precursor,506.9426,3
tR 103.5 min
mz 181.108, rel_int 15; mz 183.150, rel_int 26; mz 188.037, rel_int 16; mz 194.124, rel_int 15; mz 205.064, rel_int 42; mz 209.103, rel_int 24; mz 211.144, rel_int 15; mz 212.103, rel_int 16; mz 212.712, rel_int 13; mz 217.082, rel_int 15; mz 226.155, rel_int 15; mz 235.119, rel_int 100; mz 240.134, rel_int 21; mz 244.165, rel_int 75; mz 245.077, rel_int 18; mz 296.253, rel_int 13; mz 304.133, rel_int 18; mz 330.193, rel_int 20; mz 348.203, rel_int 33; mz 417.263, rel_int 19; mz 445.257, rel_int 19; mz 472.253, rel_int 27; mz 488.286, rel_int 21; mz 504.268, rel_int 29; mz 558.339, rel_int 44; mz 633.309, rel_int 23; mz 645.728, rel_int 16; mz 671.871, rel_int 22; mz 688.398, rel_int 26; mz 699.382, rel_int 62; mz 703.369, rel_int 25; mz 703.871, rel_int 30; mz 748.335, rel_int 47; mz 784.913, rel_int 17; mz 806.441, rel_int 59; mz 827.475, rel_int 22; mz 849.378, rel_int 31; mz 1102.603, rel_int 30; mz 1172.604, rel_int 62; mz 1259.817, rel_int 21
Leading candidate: IGM[+15.9949]VFQKPNPFPK
Reliability: 99%
Calculated monoisotopic mass: 1517.8065 Da; Bond coverage: 6 of 12; Protein: Phosphate import ATP-binding protein PstB (pstB, Q8KDZ5); Protein positions: 122-134; Species: Chlorobaculum tepidum; Observed mass: 1517.806 Da; Order not shown by the fragments: G2-V4, F5-Q6, P8-N9, P10-F11, P12-K13
Fragment matches: 226.155 = y2-H2O, 244.165 = y2, 304.133 = internal GM[+15.9949]V, 488.286 = y4, 699.382 = y6, 703.369 = y12^2+, 703.871 = y12^2+ isotope, 827.475 = y7, 1102.603 = y9
Probably co-isolated: IPHPILTDEDLEK, charge 3, m/z 507.27; its peaks: 211.144 = b2, 348.203 = b3, 445.257 = b4, 504.268 = y4, 558.339 = b5, 633.309 = y5, 748.335 = y6, 849.378 = y7, 1172.604 = y10

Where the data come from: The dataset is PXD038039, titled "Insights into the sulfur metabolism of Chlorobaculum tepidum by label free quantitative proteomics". Species of origin: Chlorobaculum tepidum TLS. Conditions of this sample: material: whole cell lysate; time: 40 hours post incubation. Enzyme: trypsin. Fragmentation = HCD.